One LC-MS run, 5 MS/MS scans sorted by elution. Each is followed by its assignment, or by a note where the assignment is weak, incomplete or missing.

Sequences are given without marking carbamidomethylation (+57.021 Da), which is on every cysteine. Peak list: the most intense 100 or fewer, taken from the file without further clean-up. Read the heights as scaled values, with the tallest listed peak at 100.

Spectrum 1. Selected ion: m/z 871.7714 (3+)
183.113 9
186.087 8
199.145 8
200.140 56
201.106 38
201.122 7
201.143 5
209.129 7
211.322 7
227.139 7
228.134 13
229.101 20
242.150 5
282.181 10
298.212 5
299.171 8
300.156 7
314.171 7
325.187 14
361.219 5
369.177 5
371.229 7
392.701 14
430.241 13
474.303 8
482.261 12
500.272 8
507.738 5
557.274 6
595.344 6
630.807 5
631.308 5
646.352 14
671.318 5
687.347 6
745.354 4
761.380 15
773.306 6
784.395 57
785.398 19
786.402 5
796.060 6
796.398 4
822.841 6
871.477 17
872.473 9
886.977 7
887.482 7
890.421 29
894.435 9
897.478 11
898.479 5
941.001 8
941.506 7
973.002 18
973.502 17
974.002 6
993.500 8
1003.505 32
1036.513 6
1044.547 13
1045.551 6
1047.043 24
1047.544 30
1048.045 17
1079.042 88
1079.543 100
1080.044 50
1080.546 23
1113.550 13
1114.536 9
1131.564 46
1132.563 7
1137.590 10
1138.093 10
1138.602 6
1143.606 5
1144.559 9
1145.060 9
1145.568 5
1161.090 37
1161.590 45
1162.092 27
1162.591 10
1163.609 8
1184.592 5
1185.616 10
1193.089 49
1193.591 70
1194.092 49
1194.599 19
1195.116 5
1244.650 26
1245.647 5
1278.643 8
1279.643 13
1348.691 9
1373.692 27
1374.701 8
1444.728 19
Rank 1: NLPMPDGDRLGVGM[+15.9949]VFLPQEPSAR isolated at M+1
Match confidence: 99%
Other candidates: -
Explained peaks: 1079.543 [y20^2+ iso1] | 1079.042 [y20^2+] | 1193.591 [y22^2+ iso1] | 784.395 [y7] | 200.140 [a2] | 1080.044 [y20^2+ iso2] | 1194.092 [y22^2+ iso2] | 1193.089 [y22^2+] | 1131.564 [b21-H2O^2+] | 1161.590 [y22-CH4SO^2+ iso1] | 1161.090 [y22-CH4SO^2+] | 1047.544 [y20-CH4SO^2+ iso1] | 1162.092 [y22-CH4SO^2+ iso2] | 1047.043 [y20-CH4SO^2+] | 1080.546 [y20^2+ iso3] | 1194.599 [y22^2+ iso3] | 785.398 [y7 iso1] | 973.002 [y18^2+] | 973.502 [y18^2+ iso1] | 1048.045 [y20-CH4SO^2+ iso2] | 325.187 [b3] | 392.701 [y7^2+] | 1044.547 [y9] | 228.134 [b2] | 430.241 [y4] | 897.478 [y8] | 1162.591 [y22-CH4SO^2+ iso3] | 1144.559 [y21^2+] | 1145.060 [y21^2+ iso1] | 941.001 [y18-CH4SO^2+] | 941.506 [y18-CH4SO^2+ iso1] | 886.977 [y16^2+] | 887.482 [y16^2+ iso1] | 687.347 [y6] | 1045.551 [y9 iso1] | 974.002 [y18^2+ iso2] | 898.479 [y8 iso1] | 201.143 [a2 iso1] | 1145.568 [y21^2+ iso2] | 1143.606 [y10] | 786.402 [y7 iso2]

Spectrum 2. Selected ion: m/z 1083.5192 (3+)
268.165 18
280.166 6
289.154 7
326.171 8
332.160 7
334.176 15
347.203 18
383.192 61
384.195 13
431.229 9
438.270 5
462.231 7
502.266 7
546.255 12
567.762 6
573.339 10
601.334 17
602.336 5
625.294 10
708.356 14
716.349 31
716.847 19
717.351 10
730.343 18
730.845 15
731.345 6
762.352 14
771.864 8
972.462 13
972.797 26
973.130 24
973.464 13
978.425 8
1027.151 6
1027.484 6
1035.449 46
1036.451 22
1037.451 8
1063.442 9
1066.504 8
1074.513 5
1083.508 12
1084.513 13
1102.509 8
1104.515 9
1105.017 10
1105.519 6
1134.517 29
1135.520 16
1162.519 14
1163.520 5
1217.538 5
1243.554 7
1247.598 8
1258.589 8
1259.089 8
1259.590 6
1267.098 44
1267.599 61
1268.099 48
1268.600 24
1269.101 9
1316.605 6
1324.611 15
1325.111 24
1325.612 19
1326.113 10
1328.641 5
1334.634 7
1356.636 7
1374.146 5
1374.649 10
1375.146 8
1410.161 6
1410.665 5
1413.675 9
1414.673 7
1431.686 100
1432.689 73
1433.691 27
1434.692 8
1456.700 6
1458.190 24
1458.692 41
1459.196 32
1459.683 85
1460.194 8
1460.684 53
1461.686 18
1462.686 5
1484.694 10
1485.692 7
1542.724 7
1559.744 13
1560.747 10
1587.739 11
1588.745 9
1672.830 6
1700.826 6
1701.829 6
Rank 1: GIYPAVDPLDSTS[+27.9949]TMLQPSIVGSEHYDTAR
Match confidence: 40%
Other candidates: GIYPAVDPLDSTST[+27.9949]MLQPSIVGSEHYDTAR (prob. 25%); GIYPAVDPLDS[+27.9949]TSTMLQPSIVGSEHYDTAR (prob. 10%); GIYPAVDPLDSTSTMLQPS[+27.9949]IVGSEHYDTAR (prob. 5%); none of these (prob. 20%)
Explained peaks (first sequence): 1431.686 [y13] | 1432.689 [y13 iso1] | 383.192 [PAVD internal] | 1267.599 [y23^2+ iso1] | 1268.099 [y23^2+ iso2] | 1035.449 [y9] | 1267.098 [y23^2+] | 1458.692 [y27^2+ iso1] | 1459.196 [y27^2+ iso2] | 1134.517 [y10] | 1433.691 [y13 iso2] | 972.797 [y27^3+ iso1] | 973.130 [y27^3+ iso2] | 1268.600 [y23^2+ iso3] | 1325.111 [y24^2+ iso1] | 1458.190 [y27^2+] | 1036.451 [y9 iso1] | 1325.612 [y24^2+ iso2] | 347.203 [y3] | 268.165 [PAV internal] | 601.334 [b6] | 1135.520 [y10 iso1] | 1324.611 [y24^2+] | 334.176 [b3] | 762.352 [y6] | 1559.744 [y14] | 972.462 [y27^3+] | 973.464 [y27^3+ iso3] | 384.195 [PAVD internal iso1] | 1587.739 [y29-NH3^2+] | 1326.113 [y24^2+ iso3] | 1374.649 [y25^2+ iso1] | 625.294 [y5] | 1105.017 [y20^2+ iso1] | 1560.747 [y14 iso1] | 573.339 [a6] | 431.229 [b4] | 1413.675 [y13-H2O] | 1104.515 [y20^2+] | 326.171 [DPL internal] | 771.864 [y14-NH3^2+] | 1258.589 [y23-NH3^2+] | 978.425 [y8] | 1037.451 [y9 iso2] | 1259.089 [y23-NH3^2+ iso1] | 1434.692 [y13 iso3] | 1247.598 [y11] | 1375.146 [y25^2+ iso2] | 1542.724 [y14-NH3] | 502.266 [b5] | 332.160 [YPA internal] | 1414.673 [y13-H2O iso1] | 462.231 [y4] | 1334.634 [y12] | 1105.519 [y20^2+ iso2] | 567.762 [y10^2+] | 1259.590 [y23-NH3^2+ iso2] | 1672.830 [y15] | 602.336 [b6 iso1] | 1374.146 [y25^2+]

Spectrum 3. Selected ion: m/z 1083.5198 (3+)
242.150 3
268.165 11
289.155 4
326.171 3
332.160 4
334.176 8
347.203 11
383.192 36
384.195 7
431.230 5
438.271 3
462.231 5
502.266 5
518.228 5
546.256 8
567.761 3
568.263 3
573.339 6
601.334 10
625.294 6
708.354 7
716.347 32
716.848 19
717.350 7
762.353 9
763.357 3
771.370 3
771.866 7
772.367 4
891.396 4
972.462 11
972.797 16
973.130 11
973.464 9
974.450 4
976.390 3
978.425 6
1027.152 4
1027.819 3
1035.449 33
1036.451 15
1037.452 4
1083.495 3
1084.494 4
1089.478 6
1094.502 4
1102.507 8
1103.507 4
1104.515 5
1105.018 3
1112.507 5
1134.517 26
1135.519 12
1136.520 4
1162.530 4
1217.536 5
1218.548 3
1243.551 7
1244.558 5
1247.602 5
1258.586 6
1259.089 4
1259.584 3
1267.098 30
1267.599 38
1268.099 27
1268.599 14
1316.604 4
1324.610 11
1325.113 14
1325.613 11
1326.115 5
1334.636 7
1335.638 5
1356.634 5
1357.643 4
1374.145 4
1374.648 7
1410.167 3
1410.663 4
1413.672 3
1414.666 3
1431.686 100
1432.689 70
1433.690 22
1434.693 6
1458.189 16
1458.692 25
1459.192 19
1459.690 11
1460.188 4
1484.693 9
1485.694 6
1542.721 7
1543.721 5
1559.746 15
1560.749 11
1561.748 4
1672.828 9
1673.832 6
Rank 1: GIYPAVDPLDSTS[+27.9949]TMLQPSIVGSEHYDTAR
Match confidence: 25%
Other candidates: GIYPAVDPLDS[+27.9949]TSTMLQPSIVGSEHYDTAR (prob. 25%); GIYPAVDPLDST[+27.9949]STMLQPSIVGSEHYDTAR (prob. 15%); GIYPAVDPLDSTST[+27.9949]MLQPSIVGSEHYDTAR (prob. 15%)
Explained peaks (first sequence): 1431.686 [y13] | 1432.689 [y13 iso1] | 1267.599 [y23^2+ iso1] | 383.192 [PAVD internal] | 1035.449 [y9] | 716.347 [y13^2+] | 1267.098 [y23^2+] | 1268.099 [y23^2+ iso2] | 1134.517 [y10] | 1458.692 [y27^2+ iso1] | 1433.690 [y13 iso2] | 716.848 [y13^2+ iso1] | 1459.192 [y27^2+ iso2] | 1458.189 [y27^2+] | 972.797 [y27^3+ iso1] | 1036.451 [y9 iso1] | 1559.746 [y14] | 1268.599 [y23^2+ iso3] | 1325.113 [y24^2+ iso1] | 1135.519 [y10 iso1] | 1560.749 [y14 iso1] | 1325.613 [y24^2+ iso2] | 1324.610 [y24^2+] | 347.203 [y3] | 973.130 [y27^3+ iso2] | 1459.690 [y27^2+ iso3] | 268.165 [PAV internal] | 972.462 [y27^3+] | 601.334 [b6] | 973.464 [y27^3+ iso3] | 762.353 [y6] | 1672.828 [y15] | 334.176 [b3] | 1334.636 [y12] | 717.350 [y13^2+ iso2] | 1374.648 [y25^2+ iso1] | 771.866 [y14-NH3^2+] | 384.195 [PAVD internal iso1] | 1542.721 [y14-NH3] | 1673.832 [y15 iso1] | 1258.586 [y23-NH3^2+] | 978.425 [y8] | 573.339 [a6] | 625.294 [y5] | 1434.693 [y13 iso3] | 1104.515 [y20^2+] | 431.230 [b4] | 1247.602 [y11] | 518.228 [y9^2+] | 1335.638 [y12 iso1] | 502.266 [b5] | 462.231 [y4] | 1543.721 [y14-NH3 iso1] | 1326.115 [y24^2+ iso3] | 332.160 [YPA internal] | 1561.748 [y14 iso2] | 772.367 [y14-NH3^2+ iso1] | 1259.089 [y23-NH3^2+ iso1] | 1037.452 [y9 iso2] | 1136.520 [y10 iso2] | 891.396 [y7] | 1374.145 [y25^2+] | 242.150 [LQ internal] | 326.171 [DPL internal] | 567.761 [y10^2+] | 763.357 [y6 iso1] | 568.263 [y10^2+ iso1] | 1414.666 [y13-NH3] | 1259.584 [y23-NH3^2+ iso2] | 1413.672 [y13-H2O] | 771.370 [y14-H2O^2+] | 1105.018 [y20^2+ iso1]

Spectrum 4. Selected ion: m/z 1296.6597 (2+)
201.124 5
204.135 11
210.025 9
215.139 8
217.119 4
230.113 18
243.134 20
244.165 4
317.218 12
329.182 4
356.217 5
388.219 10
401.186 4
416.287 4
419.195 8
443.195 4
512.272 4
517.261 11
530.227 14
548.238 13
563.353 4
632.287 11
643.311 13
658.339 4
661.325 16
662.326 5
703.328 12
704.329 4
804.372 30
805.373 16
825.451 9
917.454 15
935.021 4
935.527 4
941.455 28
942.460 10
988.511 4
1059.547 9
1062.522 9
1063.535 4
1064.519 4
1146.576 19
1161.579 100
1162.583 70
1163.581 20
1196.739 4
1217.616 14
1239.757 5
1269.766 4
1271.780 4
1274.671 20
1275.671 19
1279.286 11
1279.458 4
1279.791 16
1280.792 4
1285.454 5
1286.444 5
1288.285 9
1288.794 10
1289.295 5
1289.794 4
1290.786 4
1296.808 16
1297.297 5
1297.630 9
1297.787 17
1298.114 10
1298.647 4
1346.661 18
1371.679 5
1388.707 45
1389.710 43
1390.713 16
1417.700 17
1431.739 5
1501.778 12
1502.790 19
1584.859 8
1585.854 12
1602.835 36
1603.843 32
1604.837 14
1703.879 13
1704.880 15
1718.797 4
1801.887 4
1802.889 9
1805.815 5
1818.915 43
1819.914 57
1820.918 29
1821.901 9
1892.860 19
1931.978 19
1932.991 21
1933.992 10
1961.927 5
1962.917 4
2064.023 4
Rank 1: IELSSMLN[+0.9840]TTINLPFITADESGPK
Match confidence: 90%
Other candidates: -
Explained peaks: 1161.579 [y11] | 1162.583 [y11 iso1] | 1819.914 [y17 iso1] | 1388.707 [y13] | 1818.915 [y17] | 1389.710 [y13 iso1] | 1602.835 [y15] | 1603.843 [y15 iso1] | 804.372 [y8] | 1820.918 [y17 iso2] | 1932.991 [y18 iso1] | 243.134 [b2] | 1163.581 [y11 iso2] | 1274.671 [y12] | 1931.978 [y18] | 1502.790 [y14 iso1] | 1275.671 [y12 iso1] | 1390.713 [y13 iso2] | 661.325 [b6] | 805.373 [y8 iso1] | 917.454 [y9] | 1704.880 [y16 iso1] | 1604.837 [y15 iso2] | 1703.879 [y16] | 643.311 [b6-H2O] | 1501.778 [y14] | 703.328 [y7] | 632.287 [y6] | 517.261 [y5] | 1933.992 [y18 iso2] | 388.219 [y4] | 419.195 [LSSM internal] | 215.139 [a2] | 1371.679 [y13-NH3] | 356.217 [b3] | 201.124 [LS internal] | 662.326 [b6 iso1] | 1431.739 [b13] | 704.329 [y7 iso1] | 1064.519 [y10] | 244.165 [y2] | 1801.887 [y17-NH3] | 329.182 [TIN internal] | 512.272 [b5-H2O]

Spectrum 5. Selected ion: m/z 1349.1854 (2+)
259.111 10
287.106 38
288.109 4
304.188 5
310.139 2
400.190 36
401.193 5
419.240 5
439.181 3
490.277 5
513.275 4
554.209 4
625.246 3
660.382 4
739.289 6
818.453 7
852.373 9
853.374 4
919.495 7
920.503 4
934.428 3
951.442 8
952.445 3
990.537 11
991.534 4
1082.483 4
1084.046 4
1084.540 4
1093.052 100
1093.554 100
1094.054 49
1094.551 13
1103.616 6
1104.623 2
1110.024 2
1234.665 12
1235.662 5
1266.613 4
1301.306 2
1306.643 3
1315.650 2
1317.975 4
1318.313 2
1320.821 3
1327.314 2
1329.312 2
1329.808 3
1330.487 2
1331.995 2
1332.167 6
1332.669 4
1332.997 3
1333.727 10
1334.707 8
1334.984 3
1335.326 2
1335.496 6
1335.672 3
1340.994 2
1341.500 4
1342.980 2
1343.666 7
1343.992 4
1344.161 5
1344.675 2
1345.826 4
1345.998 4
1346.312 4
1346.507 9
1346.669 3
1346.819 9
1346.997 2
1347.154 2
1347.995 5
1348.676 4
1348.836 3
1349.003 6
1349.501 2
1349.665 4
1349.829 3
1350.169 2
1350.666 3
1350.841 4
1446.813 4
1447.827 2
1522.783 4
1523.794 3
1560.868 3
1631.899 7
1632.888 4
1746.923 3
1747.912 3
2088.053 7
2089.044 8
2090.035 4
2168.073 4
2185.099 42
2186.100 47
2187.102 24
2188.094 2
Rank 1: [+26.0157]-EMLLPPDEDANIVMLATGTGIAPFR
Match confidence: 90%
Other candidates: -
Explained peaks: 1093.554 [y21^2+ iso1] | 1093.052 [y21^2+] | 1094.054 [y21^2+ iso2] | 2186.100 [y21 iso1] | 2185.099 [y21] | 287.106 [b2] | 400.190 [b3] | 2187.102 [y21 iso2] | 1094.551 [y21^2+ iso3] | 1234.665 [y12] | 990.537 [y10] | 259.111 [a2] | 1333.727 [y13] | 2089.044 [y20 iso1] | 951.442 [b8] | 919.495 [y9] | 2088.053 [y20] | 1631.899 [y16] | 818.453 [y8] | 1103.616 [y11] | 1235.662 [y12 iso1] | 490.277 [y4] | 419.240 [y3] | 401.193 [b3 iso1] | 991.534 [y10 iso1] | 1084.046 [y21-H2O^2+] | 1084.540 [y21-H2O^2+ iso1] | 554.209 [PPDED internal] | 1632.888 [y16 iso1] | 920.503 [y9 iso1] | 288.109 [b2 iso1] | 1446.813 [y14] | 2090.035 [y20 iso2] | 660.382 [y6] | 2168.073 [y21-NH3] | 513.275 [b4] | 439.181 [PPDE internal] | 625.246 [PPDEDA internal] | 1747.912 [y17 iso1] | 952.445 [b8 iso1] | 1560.868 [y15] | 1746.923 [y17] | 2188.094 [y21 iso3] | 310.139 [PPD internal] | 1447.827 [y14 iso1] | 1104.623 [y11 iso1]

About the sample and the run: This sample is of Synechocystis sp. PCC 6803 substr. GT-I origin. Experimental condition: strain: PCC 6803 substrain GT-I; material: cells; medium: BG-11; setting: turbidostat photobioreactor, artificial day-night light regime, 7% CO2. Protein digestion was performed with trypsin. Tandem mass spectra were obtained on Q Exactive HF by means of HCD fragmentation.